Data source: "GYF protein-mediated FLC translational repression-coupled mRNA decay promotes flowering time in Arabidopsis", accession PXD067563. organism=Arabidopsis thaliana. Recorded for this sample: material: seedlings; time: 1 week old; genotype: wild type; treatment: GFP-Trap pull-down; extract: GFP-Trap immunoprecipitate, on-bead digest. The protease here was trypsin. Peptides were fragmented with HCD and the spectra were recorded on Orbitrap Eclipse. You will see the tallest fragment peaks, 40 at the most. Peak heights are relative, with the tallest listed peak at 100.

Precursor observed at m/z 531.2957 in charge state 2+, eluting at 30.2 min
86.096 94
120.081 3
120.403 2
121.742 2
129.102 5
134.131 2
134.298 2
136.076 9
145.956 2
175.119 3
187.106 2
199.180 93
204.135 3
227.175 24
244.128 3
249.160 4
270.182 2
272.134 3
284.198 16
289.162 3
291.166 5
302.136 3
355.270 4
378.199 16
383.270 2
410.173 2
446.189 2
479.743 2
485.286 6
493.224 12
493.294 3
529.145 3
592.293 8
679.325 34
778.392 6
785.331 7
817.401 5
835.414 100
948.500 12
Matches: {"IIGVSVDSSGK": "high"}
Modified residues: none
Elemental formula: C45H80N12O17
Cleavages seen: 9 of 10
Order not fixed by the main ion series: G10-K11
Fragment ions:
204.135 y(2)
291.166 y(3)
378.199 y(4)
493.224 y(5)
592.293 y(6)
679.325 y(7)
778.392 y(8)
835.414 y(9)
948.500 y(10)
227.175 b(2)
284.198 b(3)
129.102 y(1)-H2O
187.106 y(2)-NH3
817.401 y(9)-H2O
199.180 a(2)
244.128 internal GVS
270.182 internal IGV
302.136 internal SVD
86.096 immonium L/I